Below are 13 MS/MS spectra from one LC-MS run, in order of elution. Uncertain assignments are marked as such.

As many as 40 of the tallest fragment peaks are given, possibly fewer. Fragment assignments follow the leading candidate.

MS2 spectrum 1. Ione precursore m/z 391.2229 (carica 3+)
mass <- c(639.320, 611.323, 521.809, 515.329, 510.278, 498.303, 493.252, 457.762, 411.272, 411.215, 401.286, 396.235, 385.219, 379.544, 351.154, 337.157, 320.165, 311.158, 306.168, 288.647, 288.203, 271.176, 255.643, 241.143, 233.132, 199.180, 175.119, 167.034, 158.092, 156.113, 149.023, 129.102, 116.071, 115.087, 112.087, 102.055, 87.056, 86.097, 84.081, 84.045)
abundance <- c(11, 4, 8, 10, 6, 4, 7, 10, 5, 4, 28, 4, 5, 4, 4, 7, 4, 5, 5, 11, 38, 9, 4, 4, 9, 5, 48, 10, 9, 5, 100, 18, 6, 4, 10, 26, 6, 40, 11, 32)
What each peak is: 175.12 (y1); 288.20 (y2); 401.29 (y3); 515.33 (y4); 457.76 (y7++); 521.81 (y8++); 158.09 (y1-NH3); 271.18 (y2-NH3); 498.30 (y4-NH3); 396.24 (b3-H2O); 510.28 (b4-H2O); 255.64 (b4-H2O++); 639.32 (b5-H2O); 320.17 (b5-H2O++); 102.06 (a1); 385.22 (p-H2O+++); 84.05 (immonium E-H2O); 84.08 (immonium K-NH3); 86.10 (immonium L/I); 87.06 (immonium N); 112.09 (immonium R-NH3)
Peptide: EKRNENLLR
Assignment confidence: confident, 99%

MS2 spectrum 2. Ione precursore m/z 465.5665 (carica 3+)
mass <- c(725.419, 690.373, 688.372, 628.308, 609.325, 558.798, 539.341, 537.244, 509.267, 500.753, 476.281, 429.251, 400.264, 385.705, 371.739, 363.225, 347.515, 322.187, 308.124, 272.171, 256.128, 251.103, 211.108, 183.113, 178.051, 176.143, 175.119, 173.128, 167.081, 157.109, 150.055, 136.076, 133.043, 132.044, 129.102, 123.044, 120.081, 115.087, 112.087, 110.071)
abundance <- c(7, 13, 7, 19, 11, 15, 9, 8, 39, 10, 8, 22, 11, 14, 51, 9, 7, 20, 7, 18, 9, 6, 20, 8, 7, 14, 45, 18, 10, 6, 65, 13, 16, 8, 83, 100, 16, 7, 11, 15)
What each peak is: none made
Peptide: unidentified

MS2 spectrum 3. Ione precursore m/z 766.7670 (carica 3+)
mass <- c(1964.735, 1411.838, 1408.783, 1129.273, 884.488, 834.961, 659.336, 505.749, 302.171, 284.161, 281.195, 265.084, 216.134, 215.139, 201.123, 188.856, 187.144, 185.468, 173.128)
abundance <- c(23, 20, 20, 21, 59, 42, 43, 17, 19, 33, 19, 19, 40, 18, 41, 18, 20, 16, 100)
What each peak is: 659.34 (y6); 884.49 (y8); 1411.84 (y13); 834.96 (y15++); 201.12 (b2); 302.17 (b3); 216.13 (y2-H2O); 284.16 (b3-H2O); 173.13 (a2); 187.14 (int TI-CO); 215.14 (int TI)
Peptide: TVTISKPC[Carbamidomethyl]GKLTKPKPQAESK
Assignment confidence: fairly confident, 90%

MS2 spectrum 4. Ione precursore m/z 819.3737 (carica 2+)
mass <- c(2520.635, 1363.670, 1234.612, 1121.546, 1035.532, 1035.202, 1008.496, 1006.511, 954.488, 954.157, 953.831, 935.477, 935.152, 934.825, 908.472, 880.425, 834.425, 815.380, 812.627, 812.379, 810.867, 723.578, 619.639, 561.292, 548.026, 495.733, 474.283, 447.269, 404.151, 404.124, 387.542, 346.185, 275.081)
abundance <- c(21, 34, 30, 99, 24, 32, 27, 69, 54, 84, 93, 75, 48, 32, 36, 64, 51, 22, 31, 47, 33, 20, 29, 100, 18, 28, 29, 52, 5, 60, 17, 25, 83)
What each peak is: 346.19 (y3); 474.28 (y4); 834.43 (y7); 935.48 (y8); 1006.51 (y9); 1121.55 (y10); 1234.61 (y11); 1363.67 (y12); 275.08 (b2); 404.12 (b3); 810.87 (p-NH3++)
Peptide: NC[Carbamidomethyl]ELDATC[Carbamidomethyl]SIKNGR
Assignment confidence: confident, 99%

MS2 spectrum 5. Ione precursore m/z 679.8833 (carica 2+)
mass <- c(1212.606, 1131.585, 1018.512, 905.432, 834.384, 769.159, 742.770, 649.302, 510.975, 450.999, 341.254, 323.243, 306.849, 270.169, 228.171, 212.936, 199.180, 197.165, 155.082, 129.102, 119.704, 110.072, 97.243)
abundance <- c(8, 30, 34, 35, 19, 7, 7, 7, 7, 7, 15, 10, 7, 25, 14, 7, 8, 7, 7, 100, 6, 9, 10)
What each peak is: 649.30 (y5); 834.38 (y7); 905.43 (y8); 1018.51 (y9); 1131.59 (y10); 228.17 (b2); 341.25 (b3); 323.24 (b3-H2O)
Peptide: VKLIANALC[Carbamidomethyl]NSR
Assignment confidence: fairly confident, 90%

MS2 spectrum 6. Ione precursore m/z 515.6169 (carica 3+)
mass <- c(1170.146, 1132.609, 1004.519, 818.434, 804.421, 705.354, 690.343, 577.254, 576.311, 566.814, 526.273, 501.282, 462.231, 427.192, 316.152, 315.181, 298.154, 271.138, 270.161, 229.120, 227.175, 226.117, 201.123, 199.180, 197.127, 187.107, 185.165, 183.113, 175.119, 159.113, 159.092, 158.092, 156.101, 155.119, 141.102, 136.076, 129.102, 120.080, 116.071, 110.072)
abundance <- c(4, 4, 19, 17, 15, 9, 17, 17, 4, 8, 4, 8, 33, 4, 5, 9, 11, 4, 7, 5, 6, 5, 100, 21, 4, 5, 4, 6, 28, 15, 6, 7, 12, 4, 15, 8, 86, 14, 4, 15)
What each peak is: none made
Peptide: none found

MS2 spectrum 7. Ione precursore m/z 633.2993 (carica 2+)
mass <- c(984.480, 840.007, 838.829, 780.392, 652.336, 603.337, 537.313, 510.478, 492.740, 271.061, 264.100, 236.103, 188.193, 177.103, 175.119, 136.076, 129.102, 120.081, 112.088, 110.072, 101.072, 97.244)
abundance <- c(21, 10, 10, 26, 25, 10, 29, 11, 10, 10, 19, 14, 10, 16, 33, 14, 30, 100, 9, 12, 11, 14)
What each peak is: none made
Peptide: no confident match

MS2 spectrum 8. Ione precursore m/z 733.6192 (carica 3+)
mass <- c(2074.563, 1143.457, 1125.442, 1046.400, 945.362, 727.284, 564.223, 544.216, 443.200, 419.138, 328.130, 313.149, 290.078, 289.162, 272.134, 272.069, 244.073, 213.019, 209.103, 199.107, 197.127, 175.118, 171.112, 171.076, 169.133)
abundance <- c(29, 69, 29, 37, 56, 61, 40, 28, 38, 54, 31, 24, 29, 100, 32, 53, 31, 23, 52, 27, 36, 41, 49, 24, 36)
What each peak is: 175.12 (y1); 289.16 (y2); 564.22 (y4); 727.28 (y5); 945.36 (y7); 1046.40 (y8); 1143.46 (y9); 290.08 (b2); 272.13 (y2-NH3); 1125.44 (y9-H2O); 272.07 (b2-H2O); 419.14 (b3-H2O); 171.11 (int PT-CO); 199.11 (int PT); 313.15 (int PTN)
Peptide: EC[Carbamidomethyl]FC[Carbamidomethyl]PTNFPTSMYC[Carbamidomethyl]DNR
Assignment confidence: confident, 99%

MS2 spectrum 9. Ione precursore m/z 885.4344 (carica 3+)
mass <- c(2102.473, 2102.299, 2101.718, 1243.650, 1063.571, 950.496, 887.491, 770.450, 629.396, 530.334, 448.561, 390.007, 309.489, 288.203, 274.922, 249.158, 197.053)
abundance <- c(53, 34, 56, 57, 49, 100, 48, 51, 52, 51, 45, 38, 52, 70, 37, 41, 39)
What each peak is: 288.20 (y2); 530.33 (y4); 629.40 (y5); 950.50 (y8); 1063.57 (y9); 770.45 (b7); 1243.65 (y11-CH4SO)
Peptide: TKDLQAIC[Carbamidomethyl]GLSC[Carbamidomethyl]DELSSM[Oxidation]VLELR
Assignment confidence: fairly confident, 90%

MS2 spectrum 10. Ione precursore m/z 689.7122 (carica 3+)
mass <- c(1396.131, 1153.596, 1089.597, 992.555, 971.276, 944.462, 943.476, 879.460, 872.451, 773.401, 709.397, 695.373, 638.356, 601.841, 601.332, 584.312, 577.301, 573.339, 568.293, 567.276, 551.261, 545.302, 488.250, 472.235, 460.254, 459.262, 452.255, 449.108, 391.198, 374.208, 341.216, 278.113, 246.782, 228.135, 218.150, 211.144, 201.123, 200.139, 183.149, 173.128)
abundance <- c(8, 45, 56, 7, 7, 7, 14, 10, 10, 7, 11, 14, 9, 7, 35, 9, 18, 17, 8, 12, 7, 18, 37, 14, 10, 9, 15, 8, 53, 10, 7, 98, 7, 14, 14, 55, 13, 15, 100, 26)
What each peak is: 218.15 (y2); 452.26 (y4); 567.28 (y5); 695.37 (y6); 472.24 (y8++); 1153.60 (y10); 577.30 (y10++); 201.12 (b2); 200.14 (y2-H2O); 879.46 (y8-CH4SO); 1089.60 (y10-CH4SO); 545.30 (y10-CH4SO++); 568.29 (y10-H2O++); 173.13 (a2); 341.22 (int NLI); 374.21 (int PIY); 391.20 (int IYN); 488.25 (int PIYN); 601.33 (int PIYNL)
Peptide: LSPIYNLIPLTM[Oxidation]KDAYAK
Assignment confidence: fairly confident, 90%

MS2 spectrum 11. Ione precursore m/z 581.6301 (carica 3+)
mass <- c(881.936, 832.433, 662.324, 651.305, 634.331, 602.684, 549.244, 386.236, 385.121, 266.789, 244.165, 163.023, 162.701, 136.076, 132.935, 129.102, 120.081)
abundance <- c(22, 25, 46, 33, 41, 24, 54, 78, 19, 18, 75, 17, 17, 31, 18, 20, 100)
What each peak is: 244.17 (y2); 651.31 (y5); 549.24 (b4); 662.32 (b5); 832.43 (b7); 129.10 (y1-H2O); 634.33 (a5); 120.08 (immonium F); 136.08 (immonium Y)
Peptide: RNDYLLGFLYDEPK
Assignment confidence: fairly confident, 90%

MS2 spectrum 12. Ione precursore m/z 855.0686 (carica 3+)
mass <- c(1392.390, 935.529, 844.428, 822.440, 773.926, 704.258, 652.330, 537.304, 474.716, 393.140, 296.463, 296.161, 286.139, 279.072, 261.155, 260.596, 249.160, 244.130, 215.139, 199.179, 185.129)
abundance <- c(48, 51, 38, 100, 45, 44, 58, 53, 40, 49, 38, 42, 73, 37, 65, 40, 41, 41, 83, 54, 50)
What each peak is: none made
Peptide: unknown

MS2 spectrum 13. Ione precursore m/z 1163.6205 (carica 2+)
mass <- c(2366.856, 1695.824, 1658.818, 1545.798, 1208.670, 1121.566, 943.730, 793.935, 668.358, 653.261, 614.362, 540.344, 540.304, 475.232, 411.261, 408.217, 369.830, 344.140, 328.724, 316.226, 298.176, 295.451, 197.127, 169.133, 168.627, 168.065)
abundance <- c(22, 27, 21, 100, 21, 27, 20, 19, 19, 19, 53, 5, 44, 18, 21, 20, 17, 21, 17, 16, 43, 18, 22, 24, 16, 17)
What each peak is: 614.36 (y6); 1121.57 (y11); 1545.80 (y15); 298.18 (b3); 411.26 (b4); 540.30 (b5); 668.36 (b6); 169.13 (int PV-CO); 197.13 (int PV)
Peptide: TPVLEQLPVLDASFSDLGAPTR
Assignment confidence: fairly confident, 90%

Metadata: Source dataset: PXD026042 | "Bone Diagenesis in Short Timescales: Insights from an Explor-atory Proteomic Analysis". The sample under study is from Rattus rattus. Exploratory bottom-up proteomics of rat limb bones to see how post-mortem conditions affect bone protein decay over short forensic timescales. Whole carcasses and excised fleshed limbs were exposed on a plastic surface, and defleshed bones were buried in soil. Samples were retrieved at intervals over 28 weeks, with 0-week controls. Sample details: material: limb bone; extract: acid-insoluble guanidine hydrochloride extract. The peptides come from proteins digested with trypsin. Instrument: Q Exactive HF.